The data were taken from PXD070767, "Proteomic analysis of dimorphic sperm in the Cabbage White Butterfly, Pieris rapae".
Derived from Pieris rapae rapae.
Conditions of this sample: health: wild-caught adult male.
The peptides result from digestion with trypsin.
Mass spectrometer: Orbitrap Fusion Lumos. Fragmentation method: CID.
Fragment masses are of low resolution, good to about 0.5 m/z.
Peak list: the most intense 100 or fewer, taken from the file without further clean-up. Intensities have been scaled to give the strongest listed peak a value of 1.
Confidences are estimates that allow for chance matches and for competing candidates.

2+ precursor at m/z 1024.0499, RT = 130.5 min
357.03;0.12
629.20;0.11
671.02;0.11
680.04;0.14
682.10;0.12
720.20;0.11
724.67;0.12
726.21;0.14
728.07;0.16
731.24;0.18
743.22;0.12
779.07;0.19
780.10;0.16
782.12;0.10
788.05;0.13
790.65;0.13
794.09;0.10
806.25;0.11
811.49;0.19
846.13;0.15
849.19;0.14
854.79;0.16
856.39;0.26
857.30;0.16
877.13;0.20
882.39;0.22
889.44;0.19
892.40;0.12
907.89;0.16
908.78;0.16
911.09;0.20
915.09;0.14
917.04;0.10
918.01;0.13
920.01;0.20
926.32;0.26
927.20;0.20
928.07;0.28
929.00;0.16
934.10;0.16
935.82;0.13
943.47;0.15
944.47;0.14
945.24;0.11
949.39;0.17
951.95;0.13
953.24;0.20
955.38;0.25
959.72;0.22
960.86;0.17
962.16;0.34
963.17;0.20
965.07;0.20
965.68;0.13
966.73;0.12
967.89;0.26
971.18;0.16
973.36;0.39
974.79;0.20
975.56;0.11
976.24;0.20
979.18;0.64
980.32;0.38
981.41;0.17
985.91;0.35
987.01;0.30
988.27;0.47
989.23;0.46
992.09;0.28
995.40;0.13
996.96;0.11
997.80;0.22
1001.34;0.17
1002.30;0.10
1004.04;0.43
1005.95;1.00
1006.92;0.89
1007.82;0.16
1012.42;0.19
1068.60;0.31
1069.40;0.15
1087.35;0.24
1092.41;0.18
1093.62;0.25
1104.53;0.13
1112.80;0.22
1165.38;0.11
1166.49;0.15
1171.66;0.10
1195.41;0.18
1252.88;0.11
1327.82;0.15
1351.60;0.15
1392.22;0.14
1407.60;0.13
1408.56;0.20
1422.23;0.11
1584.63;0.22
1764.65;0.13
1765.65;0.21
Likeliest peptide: [+57.0215]-LINEITDVLSTLTMALDK
Confidence: 0.35
Other possibilities: none in contention
Peak annotations: y8 at 892.40, y9 at 979.18, y10 at 1092.41, y13 at 1407.60, y16^2+ at 882.39, b7 at 856.39, b8 at 955.38, b9 at 1068.60, b12-18 at 1351.60, b7 iso1 at 857.30, y9 iso1 at 980.32, b9 iso1 at 1069.40